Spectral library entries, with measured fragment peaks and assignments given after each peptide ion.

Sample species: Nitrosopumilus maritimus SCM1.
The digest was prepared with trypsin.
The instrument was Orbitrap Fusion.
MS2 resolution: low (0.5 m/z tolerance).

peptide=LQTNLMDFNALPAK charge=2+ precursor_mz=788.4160
BEGIN PEAKS
129.19 : 7 <y1-H2O+>,
131.06 : 22,
147.15 : 13 <y1+>,
169.14 : 7,
208.14 : 6,
216.12 : 9,
218.17 : 7 <y2+>,
225.17 : 18 <b2-NH3+>,
242.14 : 52 <b2+>,
243.13 : 6,
246.21 : 8,
288.16 : 6,
297.23 : 8 <y3-H2O+>,
315.25 : 100 <y3+ or a3+>,
316.28 : 11,
325.24 : 5 <b3-H2O+>,
329.24 : 10,
343.26 : 10 <b3+>,
412.27 : 7,
422.22 : 4,
428.37 : 15 <y4+>,
429.28 : 4,
439.35 : 5 <b4-H2O+>,
440.24 : 11 <b4-NH3+>,
448.23 : 6,
457.25 : 9 <b4+>,
499.37 : 8 <y5+>,
525.34 : 5,
535.30 : 5,
542.34 : 6 <a5+>,
553.38 : 5 <b5-NH3+>,
570.37 : 10 <b5+>,
613.43 : 8 <y6+>,
690.46 : 6,
692.32 : 6,
722.85 : 5,
723.35 : 6,
760.47 : 19 <y7+>,
761.48 : 6 <y7+ 13C>,
770.91 : 6,
779.55 : 7 <p-H2O++>,
779.99 : 6,
806.46 : 6,
875.51 : 26 <y8+>,
876.48 : 6 <y8+ 13C>,
890.44 : 5,
907.46 : 7,
908.46 : 6,
1003.55 : 7,
1006.56 : 61 <y9+>,
1007.51 : 21 <y9+ 13C>,
1007.88 : 6,
1020.58 : 8,
1021.50 : 6,
1113.58 : 5,
1119.68 : 20 <y10+>,
1120.67 : 8 <y10+ 13C>,
1131.47 : 6 <b10-NH3+>,
1233.65 : 25 <y11+>,
1234.67 : 10 <y11+ 13C>,
1317.68 : 5 <y12-NH3+>,
1334.74 : 66 <y12+>,
1335.74 : 38 <y12+ 13C>,
1446.77 : 5
END PEAKS
How sure: 0.99

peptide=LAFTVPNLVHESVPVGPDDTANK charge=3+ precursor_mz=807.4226
BEGIN PEAKS
157.09 : 18 <a2+>,
169.13 : 11,
183.16 : 13,
185.13 : 32 <b2+>,
204.17 : 15,
215.13 : 10,
231.14 : 11,
244.12 : 12 <y2-NH3+>,
249.14 : 11,
302.18 : 11,
325.20 : 18,
330.16 : 14,
332.19 : 11 <y3+ or b3+>,
415.28 : 16 <b4-H2O+ or y4-H2O+>,
433.28 : 17 <y4+ or b4+>,
507.34 : 27 <y10++>,
507.78 : 12,
514.35 : 20 <b5-H2O+>,
589.87 : 17,
647.37 : 10,
690.38 : 11,
691.40 : 12,
708.37 : 12,
726.45 : 12 <b7-NH3+>,
733.37 : 10 <y14++>,
760.40 : 11 <y7+>,
775.46 : 15,
817.45 : 32 <y8+>,
826.40 : 11,
848.54 : 16,
858.48 : 16,
871.43 : 12,
876.49 : 26,
877.48 : 11,
916.47 : 10 <y9+>,
945.02 : 74 <y18++>,
945.54 : 100,
946.06 : 57,
946.55 : 15,
968.54 : 31,
969.56 : 10,
994.55 : 15 <y19++ or b19++>,
995.08 : 20,
995.53 : 11,
1013.52 : 73 <y10+>,
1014.54 : 36 <y10+ 13C>,
1015.54 : 14,
1016.48 : 13,
1032.52 : 10,
1045.54 : 20,
1046.10 : 10,
1081.52 : 14,
1102.64 : 17,
1118.61 : 22 <y21++>,
1119.13 : 22,
1119.56 : 21,
1145.63 : 10,
1154.61 : 14,
1178.64 : 31,
1179.65 : 17,
1199.66 : 12 <y12+>,
1200.59 : 10 <y12+ 13C>,
1371.72 : 10,
1465.72 : 16 <y14+>
END PEAKS
How sure: 0.99